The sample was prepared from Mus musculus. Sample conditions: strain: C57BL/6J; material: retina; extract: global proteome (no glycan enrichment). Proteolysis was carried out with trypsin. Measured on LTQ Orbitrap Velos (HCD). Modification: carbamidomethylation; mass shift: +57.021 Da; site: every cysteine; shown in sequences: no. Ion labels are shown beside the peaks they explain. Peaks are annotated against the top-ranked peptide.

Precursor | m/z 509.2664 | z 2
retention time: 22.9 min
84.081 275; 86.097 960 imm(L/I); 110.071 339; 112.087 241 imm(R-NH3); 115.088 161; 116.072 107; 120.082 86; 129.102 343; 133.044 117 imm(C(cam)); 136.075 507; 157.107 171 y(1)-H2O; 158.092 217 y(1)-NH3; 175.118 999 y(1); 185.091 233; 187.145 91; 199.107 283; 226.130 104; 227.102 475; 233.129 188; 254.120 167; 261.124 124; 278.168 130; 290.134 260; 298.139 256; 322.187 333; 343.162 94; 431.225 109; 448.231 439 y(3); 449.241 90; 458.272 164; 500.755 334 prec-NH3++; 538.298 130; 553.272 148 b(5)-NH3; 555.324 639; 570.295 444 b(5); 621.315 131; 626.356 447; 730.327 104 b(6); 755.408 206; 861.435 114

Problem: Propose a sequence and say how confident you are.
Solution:
* RNLADCLR: very high, 99%

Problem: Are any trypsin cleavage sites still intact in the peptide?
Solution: After R1; 1 in total.

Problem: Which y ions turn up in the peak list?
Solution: y1 and y3.

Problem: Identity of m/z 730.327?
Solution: m/z 730.327 is assigned as b(6), that is, the first 6 residues (RNLADC), charge 1+.